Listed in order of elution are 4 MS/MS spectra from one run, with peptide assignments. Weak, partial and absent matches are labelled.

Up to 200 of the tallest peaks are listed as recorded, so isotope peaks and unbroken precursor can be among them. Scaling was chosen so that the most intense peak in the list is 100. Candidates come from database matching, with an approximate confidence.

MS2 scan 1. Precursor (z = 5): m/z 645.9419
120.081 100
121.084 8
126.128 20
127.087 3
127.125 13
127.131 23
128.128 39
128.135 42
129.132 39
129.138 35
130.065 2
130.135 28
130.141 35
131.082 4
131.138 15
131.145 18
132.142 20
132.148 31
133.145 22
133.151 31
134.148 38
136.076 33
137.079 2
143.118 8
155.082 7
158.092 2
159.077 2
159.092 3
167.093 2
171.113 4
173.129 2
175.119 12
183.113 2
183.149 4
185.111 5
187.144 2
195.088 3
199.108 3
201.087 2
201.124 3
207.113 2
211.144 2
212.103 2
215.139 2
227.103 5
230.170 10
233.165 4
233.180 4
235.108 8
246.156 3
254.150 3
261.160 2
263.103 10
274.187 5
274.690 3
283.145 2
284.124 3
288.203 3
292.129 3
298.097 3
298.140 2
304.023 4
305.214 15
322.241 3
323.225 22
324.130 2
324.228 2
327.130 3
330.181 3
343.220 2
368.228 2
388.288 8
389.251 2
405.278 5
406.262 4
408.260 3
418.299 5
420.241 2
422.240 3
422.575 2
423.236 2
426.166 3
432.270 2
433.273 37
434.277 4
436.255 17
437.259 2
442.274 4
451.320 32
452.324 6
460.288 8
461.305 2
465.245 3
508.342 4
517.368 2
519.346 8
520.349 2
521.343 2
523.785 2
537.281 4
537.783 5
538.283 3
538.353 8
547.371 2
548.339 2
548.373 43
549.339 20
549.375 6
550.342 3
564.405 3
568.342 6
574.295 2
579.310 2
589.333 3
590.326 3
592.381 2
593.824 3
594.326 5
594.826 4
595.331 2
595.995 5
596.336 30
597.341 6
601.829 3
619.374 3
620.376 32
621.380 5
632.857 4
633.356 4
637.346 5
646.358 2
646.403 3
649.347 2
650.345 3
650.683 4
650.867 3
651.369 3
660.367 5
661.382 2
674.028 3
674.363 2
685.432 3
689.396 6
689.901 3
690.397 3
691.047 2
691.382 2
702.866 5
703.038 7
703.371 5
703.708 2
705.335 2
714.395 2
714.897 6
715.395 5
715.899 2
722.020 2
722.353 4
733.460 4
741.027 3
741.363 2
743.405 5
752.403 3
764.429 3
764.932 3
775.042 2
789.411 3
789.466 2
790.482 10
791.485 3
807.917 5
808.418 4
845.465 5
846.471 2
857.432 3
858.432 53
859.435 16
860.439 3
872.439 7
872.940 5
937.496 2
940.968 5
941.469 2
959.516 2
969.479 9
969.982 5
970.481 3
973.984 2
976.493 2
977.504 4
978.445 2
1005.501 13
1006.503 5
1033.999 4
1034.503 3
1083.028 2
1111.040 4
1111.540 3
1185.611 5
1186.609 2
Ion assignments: 126.128 (reporter); 127.125 (reporter); 127.131 (reporter); 128.128 (reporter); 128.135 (reporter); 129.132 (reporter); 129.138 (reporter); 130.135 (reporter); 130.141 (reporter); 131.138 (reporter); 131.145 (reporter); 132.142 (reporter); 132.148 (reporter); 133.145 (reporter); 133.151 (reporter); 134.148 (reporter); 158.092 (y1-NH3); 175.119 (y1); 284.124 (int GPE); 288.203 (y2); 298.140 (int PEA); 305.214 (whole tag); 324.130 (int EGH); 389.251 (y3); 408.260 (a1); 436.255 (b1); 437.259 (b1 13C); 442.274 (y4-H2O); 460.288 (y4); 521.343 (a2); 549.339 (b2); 550.342 (b2 13C); 589.333 (y5); 592.381 (a3); 620.376 (b3); 621.380 (b3 13C); 660.367 (y6); 722.020 (y19 3+); 722.353 (y19 3+ 13C); 733.460 (b4); 741.027 (y20 3+); 741.363 (y20 3+ 13C); 789.411 (y7); 790.482 (b5); 791.485 (b5 13C); 807.917 (y14 2+); 808.418 (y14 2+ 13C); 872.439 (y15 2+); 872.940 (y15 2+ 13C); 940.968 (y16 2+); 941.469 (y16 2+ 13C); 959.516 (y9); 969.479 (y17 2+); 969.982 (y17 2+ 13C); 970.481 (y17 2+ 13C2); 1033.999 (y18 2+); 1034.503 (y18 2+ 13C); 1111.040 (y20 2+); 1111.540 (y20 2+ 13C); 1185.611 (y11); 1186.609 (y11 13C)
Leading candidate: [+304.2071]-MLALGITGPEGHELC[+57.0215]RPEAVEAEATLR picked at isotope +1 [99%]

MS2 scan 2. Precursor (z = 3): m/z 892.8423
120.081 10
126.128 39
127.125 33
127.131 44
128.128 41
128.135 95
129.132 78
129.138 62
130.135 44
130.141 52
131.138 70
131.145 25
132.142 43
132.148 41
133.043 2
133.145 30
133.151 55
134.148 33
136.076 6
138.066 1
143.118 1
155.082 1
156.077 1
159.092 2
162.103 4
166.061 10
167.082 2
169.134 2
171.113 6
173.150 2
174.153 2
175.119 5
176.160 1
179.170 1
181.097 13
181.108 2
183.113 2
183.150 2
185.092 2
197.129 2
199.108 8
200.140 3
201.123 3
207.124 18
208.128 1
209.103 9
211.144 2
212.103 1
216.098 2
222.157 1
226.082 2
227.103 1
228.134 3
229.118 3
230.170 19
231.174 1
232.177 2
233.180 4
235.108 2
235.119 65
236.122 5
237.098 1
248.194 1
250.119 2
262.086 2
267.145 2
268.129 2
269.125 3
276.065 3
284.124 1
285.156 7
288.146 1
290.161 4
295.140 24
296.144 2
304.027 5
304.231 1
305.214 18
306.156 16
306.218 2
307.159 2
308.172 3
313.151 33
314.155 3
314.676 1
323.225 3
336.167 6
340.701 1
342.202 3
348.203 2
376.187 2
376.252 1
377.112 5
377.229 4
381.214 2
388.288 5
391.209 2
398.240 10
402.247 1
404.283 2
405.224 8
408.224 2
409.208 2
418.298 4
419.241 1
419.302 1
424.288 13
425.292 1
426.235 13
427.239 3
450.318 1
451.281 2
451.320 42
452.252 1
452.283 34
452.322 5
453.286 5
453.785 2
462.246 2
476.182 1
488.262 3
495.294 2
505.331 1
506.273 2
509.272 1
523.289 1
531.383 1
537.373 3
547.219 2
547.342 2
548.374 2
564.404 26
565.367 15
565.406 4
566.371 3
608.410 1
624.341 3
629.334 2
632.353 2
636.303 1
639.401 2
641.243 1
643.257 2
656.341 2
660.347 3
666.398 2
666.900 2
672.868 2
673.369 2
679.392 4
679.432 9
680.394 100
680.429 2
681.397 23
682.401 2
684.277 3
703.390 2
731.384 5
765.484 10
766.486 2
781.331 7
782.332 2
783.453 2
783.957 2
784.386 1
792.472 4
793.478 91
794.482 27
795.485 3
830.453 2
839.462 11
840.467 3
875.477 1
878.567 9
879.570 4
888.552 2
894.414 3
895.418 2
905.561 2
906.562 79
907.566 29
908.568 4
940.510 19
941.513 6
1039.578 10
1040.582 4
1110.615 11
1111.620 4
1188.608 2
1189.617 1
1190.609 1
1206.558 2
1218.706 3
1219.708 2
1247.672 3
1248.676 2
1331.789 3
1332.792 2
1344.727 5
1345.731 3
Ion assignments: 120.081 (F immonium); 126.128 (reporter); 127.125 (reporter); 127.131 (reporter); 128.128 (reporter); 128.135 (reporter); 129.132 (reporter); 129.138 (reporter); 130.135 (reporter); 130.141 (reporter); 131.138 (reporter); 131.145 (reporter); 132.142 (reporter); 132.148 (reporter); 133.043 (C(cam) immonium); 133.145 (reporter); 133.151 (reporter); 134.148 (reporter); 143.118 (int AV-CO); 171.113 (int AV); 181.097 (int PT-H2O); 181.108 (int HA-CO); 183.113 (int VT-H2O); 183.150 (int IP-CO); 199.108 (int PT); 200.140 (int NL-CO); 201.123 (int VT); 207.124 (int PH-CO); 208.128 (int PH-CO 13C); 209.103 (int HA); 211.144 (int IP); 216.098 (int TN); 228.134 (int NL); 229.118 (int ID); 235.119 (int PH); 236.122 (int PH 13C); 262.086 (int TC[+57.0215]); 276.065 (int C[+57.0215]D); 295.140 (int PTN-H2O); 296.144 (int PTN-H2O 13C); 305.214 (whole tag); 306.156 (int PHA); 306.218 (whole tag 13C); 307.159 (int PHA 13C); 308.172 (int HAV); 313.151 (int PTN); 314.155 (int PTN 13C); 342.202 (int IDL); 348.203 (int LPH); 377.112 (int TC[+57.0215]D); 405.224 (int PHAV); 419.241 (int LPHA); 424.288 (a1); 425.292 (a1 13C); 426.235 (int IPTN); 427.239 (int IPTN 13C); 451.320 (y1); 452.283 (b1); 452.322 (y1 13C); 453.286 (b1 13C); 462.246 (y5-NH3 2+); 476.182 (int VTC[+57.0215]D); 506.273 (int PHAVT); 523.289 (int PTNLP); 537.373 (a2); 564.404 (y2); 565.367 (b2); 565.406 (y2 13C); 566.371 (b2 13C); 624.341 (y8 2+); 660.347 (int PTNLPH); 672.868 (y9 2+); 673.369 (y9 2+ 13C); 679.432 (y3); 680.394 (b3); 680.429 (y3 13C); 681.397 (b3 13C); 682.401 (b3 13C2); 765.484 (a4); 766.486 (a4 13C); 783.453 (b11 2+); 783.957 (b11 2+ 13C); 793.478 (b4); 794.482 (b4 13C); 795.485 (b4 13C2); 839.462 (y4); 840.467 (y4 13C); 878.567 (a5); 879.570 (a5 13C); 888.552 (b5-H2O); 906.562 (b5); 907.566 (b5 13C); 908.568 (b5 13C2); 940.510 (y5); 941.513 (y5 13C); 1039.578 (y6); 1040.582 (y6 13C); 1110.615 (y7); 1111.620 (y7 13C); 1218.706 (b8); 1219.708 (b8 13C); 1247.672 (y8); 1248.676 (y8 13C); 1331.789 (b9); 1332.792 (b9 13C); 1344.727 (y9); 1345.731 (y9 13C)
Leading candidate: [+304.2071]-FIDLIPTNLPHAVTC[+57.0215]DIK[+304.2071] picked at isotope +1 [99%]

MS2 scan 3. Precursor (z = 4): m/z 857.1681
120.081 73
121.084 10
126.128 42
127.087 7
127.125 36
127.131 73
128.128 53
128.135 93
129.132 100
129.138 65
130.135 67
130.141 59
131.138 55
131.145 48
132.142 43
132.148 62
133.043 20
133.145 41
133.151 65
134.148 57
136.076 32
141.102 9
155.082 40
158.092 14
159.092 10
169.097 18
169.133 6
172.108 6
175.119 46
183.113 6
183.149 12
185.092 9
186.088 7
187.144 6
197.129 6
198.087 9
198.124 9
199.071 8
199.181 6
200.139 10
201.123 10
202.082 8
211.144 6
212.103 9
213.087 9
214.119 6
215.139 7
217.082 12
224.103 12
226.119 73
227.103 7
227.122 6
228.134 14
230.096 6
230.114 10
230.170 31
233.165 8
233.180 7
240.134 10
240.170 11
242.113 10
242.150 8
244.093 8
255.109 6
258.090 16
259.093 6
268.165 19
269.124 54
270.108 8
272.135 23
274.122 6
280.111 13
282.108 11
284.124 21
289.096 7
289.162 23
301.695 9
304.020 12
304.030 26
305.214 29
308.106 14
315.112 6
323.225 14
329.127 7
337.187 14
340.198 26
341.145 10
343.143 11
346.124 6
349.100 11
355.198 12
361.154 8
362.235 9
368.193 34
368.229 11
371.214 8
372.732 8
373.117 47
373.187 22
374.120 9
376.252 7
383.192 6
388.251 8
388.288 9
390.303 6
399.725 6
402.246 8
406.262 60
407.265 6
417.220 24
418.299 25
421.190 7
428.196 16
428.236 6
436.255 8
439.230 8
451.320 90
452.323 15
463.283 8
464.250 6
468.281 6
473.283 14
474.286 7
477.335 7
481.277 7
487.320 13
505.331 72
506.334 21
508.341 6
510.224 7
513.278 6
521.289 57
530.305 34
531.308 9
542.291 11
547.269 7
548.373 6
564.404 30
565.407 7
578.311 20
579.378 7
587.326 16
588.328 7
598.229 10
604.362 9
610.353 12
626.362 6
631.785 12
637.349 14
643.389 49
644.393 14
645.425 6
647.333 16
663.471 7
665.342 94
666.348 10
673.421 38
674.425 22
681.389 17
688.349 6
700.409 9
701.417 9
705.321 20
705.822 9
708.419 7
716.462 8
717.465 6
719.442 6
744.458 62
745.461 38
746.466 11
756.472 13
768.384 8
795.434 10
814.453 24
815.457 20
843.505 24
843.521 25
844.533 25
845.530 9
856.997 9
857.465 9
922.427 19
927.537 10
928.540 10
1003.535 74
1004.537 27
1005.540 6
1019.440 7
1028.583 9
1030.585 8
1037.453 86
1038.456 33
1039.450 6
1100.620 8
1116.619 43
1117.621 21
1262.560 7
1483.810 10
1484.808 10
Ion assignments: 120.081 (F immonium); 121.084 (F immonium 13C); 126.128 (reporter); 127.125 (reporter); 127.131 (reporter); 128.128 (reporter); 128.135 (reporter); 129.132 (reporter); 129.138 (reporter); 130.135 (reporter); 130.141 (reporter); 131.138 (reporter); 131.145 (reporter); 132.142 (reporter); 132.148 (reporter); 133.043 (C(cam) immonium); 133.145 (reporter); 133.151 (reporter); 134.148 (reporter); 158.092 (y1-NH3); 175.119 (y1); 224.103 (int GSP-H2O); 226.119 (int APG); 227.122 (int APG 13C); 242.113 (int GSP); 269.124 (int PGN); 272.135 (y2-NH3); 289.096 (int GC[+57.0215]A); 289.162 (y2); 305.214 (whole tag); 329.127 (int C[+57.0215]AP); 341.145 (int DPQ); 343.143 (int IC[+57.0215]S-H2O); 349.100 (int MGC[+57.0215]); 361.154 (int IC[+57.0215]S); 368.193 (int PGNV); 373.117 (int PC[+57.0215]D); 373.187 (int PQF); 374.120 (int PC[+57.0215]D 13C); 406.262 (b1); 407.265 (b1 13C); 417.220 (y3); 481.277 (int PGNVI); 513.278 (y4-NH3); 521.289 (b2); 530.305 (y4); 531.308 (y4 13C); 578.311 (b3); 598.229 (int PC[+57.0215]DPQ); 626.362 (y5-NH3); 637.349 (a4); 643.389 (y5); 644.393 (y5 13C); 647.333 (b4-H2O); 665.342 (b4); 666.348 (b4 13C); 756.472 (y6); 843.505 (y7); 922.427 (b6); 1003.535 (y8); 1004.537 (y8 13C); 1005.540 (y8 13C2); 1019.440 (b7-H2O); 1037.453 (b7); 1038.456 (b7 13C); 1116.619 (y9); 1117.621 (y9 13C); 1262.560 (b9); 1483.810 (y13); 1484.808 (y13 13C)
Leading candidate: [+304.2071]-TN[+0.9840]GSPC[+57.0215]DPQFIMGC[+57.0215]APGNVIC[+57.0215]SIILQNR picked at isotope +1 [90%]

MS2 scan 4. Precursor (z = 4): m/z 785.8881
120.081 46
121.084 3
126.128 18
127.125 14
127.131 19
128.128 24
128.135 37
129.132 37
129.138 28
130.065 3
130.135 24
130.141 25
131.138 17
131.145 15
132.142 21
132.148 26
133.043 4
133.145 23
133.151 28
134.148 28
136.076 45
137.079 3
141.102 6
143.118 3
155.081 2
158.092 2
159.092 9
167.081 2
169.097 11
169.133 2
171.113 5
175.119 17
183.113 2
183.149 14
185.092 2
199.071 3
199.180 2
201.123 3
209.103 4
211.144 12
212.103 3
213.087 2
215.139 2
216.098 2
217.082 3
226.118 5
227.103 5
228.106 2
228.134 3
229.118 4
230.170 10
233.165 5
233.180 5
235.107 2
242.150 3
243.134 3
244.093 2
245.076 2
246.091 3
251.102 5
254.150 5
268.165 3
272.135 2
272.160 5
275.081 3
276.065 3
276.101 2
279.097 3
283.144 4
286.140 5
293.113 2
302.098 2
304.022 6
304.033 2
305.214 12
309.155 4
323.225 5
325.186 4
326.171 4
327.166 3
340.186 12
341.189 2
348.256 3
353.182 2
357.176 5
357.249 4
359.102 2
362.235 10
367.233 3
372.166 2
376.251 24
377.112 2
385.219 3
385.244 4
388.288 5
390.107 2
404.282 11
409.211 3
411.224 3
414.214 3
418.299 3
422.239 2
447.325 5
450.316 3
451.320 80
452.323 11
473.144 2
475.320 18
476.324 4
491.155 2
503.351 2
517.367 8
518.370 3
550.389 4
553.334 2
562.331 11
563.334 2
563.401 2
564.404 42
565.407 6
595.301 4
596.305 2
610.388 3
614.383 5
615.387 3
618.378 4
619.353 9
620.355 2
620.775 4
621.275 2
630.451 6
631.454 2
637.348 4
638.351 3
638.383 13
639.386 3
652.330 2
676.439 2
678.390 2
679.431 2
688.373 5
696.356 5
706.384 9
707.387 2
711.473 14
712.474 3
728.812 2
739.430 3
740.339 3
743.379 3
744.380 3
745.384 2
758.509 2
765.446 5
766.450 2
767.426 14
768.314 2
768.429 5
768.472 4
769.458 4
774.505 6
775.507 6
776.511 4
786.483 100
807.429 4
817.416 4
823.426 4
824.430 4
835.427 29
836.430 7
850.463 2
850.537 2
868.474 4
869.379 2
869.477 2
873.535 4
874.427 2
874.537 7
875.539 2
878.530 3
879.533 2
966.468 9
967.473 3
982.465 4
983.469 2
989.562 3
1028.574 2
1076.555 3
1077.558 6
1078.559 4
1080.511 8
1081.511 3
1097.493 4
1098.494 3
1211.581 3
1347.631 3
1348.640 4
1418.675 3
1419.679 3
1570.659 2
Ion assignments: 120.081 (F immonium); 121.084 (F immonium 13C); 126.128 (reporter); 127.125 (reporter); 127.131 (reporter); 128.128 (reporter); 128.135 (reporter); 129.132 (reporter); 129.138 (reporter); 130.135 (reporter); 130.141 (reporter); 131.138 (reporter); 131.145 (reporter); 132.142 (reporter); 132.148 (reporter); 133.043 (C(cam) immonium); 133.145 (reporter); 133.151 (reporter); 134.148 (reporter); 136.076 (Y immonium); 137.079 (Y immonium 13C); 143.118 (int GL-CO); 159.092 (W immonium); 171.113 (int GL); 183.149 (int PL-CO); 199.071 (int SE-H2O); 201.123 (int LD-CO); 211.144 (int PL); 212.103 (int NP); 215.139 (int LE-CO); 216.098 (int TN); 217.082 (int SE); 229.118 (int LD); 242.150 (int AGL); 243.134 (int LE); 246.091 (int MN); 251.102 (int DY-CO); 275.081 (int NC[+57.0215]); 276.065 (int C[+57.0215]D); 279.097 (int DY); 286.140 (int GLD); 305.214 (whole tag); 325.186 (int NPL); 340.186 (int PLE); 341.189 (int PLE 13C); 348.256 (a1); 357.176 (int AGLD); 359.102 (int C[+57.0215]DT-H2O); 376.251 (b1); 377.112 (int C[+57.0215]DT); 390.107 (int NC[+57.0215]D); 411.224 (int PLEA); 451.320 (y1); 452.323 (y1 13C); 491.155 (int NC[+57.0215]DT); 562.331 (b2); 563.334 (b2 13C); 564.404 (y2); 565.407 (y2 13C); 619.353 (b3); 620.355 (b3 13C); 678.390 (a4); 688.373 (b4-H2O); 706.384 (b4); 707.387 (b4 13C); 711.473 (y3); 712.474 (y3 13C); 807.429 (a5); 817.416 (b5-H2O); 835.427 (b5); 836.430 (b5 13C); 874.537 (y4); 875.539 (y4 13C); 966.468 (b6); 967.473 (b6 13C); 989.562 (y5); 1080.511 (b7); 1081.511 (b7 13C); 1570.659 (b11)
Leading candidate: [+304.2071]-AWGSEMNC[+57.0215]DTNPLEAGLDYFIK[+304.2071] picked at isotope +1 [65%]; else [+304.2071]-AWGSEMNC[+57.0215]DTN[+0.9840]PLEAGLDYFIK[+304.2071] [30%]
Either deamidation, or the instrument picked a heavier isotope.

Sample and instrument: Species sampled: Rattus norvegicus. Recorded for this sample: strain: Wistar (RjHan:WI), male; material: liver; fraction: 2. The digest was prepared with trypsin. Recorded with HCD fragmentation (instrument: Q Exactive HF).